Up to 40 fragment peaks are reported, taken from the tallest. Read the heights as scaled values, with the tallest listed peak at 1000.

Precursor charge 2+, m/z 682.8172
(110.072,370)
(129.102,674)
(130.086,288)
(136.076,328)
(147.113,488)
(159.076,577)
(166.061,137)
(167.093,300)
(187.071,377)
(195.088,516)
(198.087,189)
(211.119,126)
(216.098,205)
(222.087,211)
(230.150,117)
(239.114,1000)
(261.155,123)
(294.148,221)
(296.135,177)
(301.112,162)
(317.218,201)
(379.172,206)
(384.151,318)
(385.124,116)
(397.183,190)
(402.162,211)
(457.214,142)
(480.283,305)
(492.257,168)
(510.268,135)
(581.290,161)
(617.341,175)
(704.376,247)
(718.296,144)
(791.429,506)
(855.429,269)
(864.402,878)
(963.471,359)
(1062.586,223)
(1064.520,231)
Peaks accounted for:
y7 864.40
y1-H2O 129.10
a2 159.08
y1 147.11
b2 187.07
imm. H 110.07
y8 963.47
imm. Y 136.08
b4-H2O 384.15
y4 480.28
y1-NH3 130.09
y6 704.38
y9 1064.52
b4 402.16
NT internal 216.10
y3 317.22
NT-H2O internal 198.09
y5 617.34
b3 301.11
Best hit: DANTVC[Carbamidomethyl]SHYGLK
Est. probability: 99%
Also possible: n/a
PTMs: carbamidomethylation on C6
Chemical formula: C57H89N17O20S
Mass error: +0.6 ppm
Share of listed intensity explained: 56%
Cleavages seen: 9 of 11
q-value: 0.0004
Neutral mass: 1363.620 Da
Residues the ladder does not order: D1-A2, G10-L11

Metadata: Species in the dataset: Spodoptera frugiperda and Trichoplusia ni. Sample details: strain: Sf21; material: cells; extract: tryptic peptides, high pH reversed-phase prefractionated; method: MaxQuant Andromeda peak list, HCD FTMS. The proteins underwent trypsin digestion. Processing: isotope clusters collapsed and converted to charge 1; other peaks left as measured.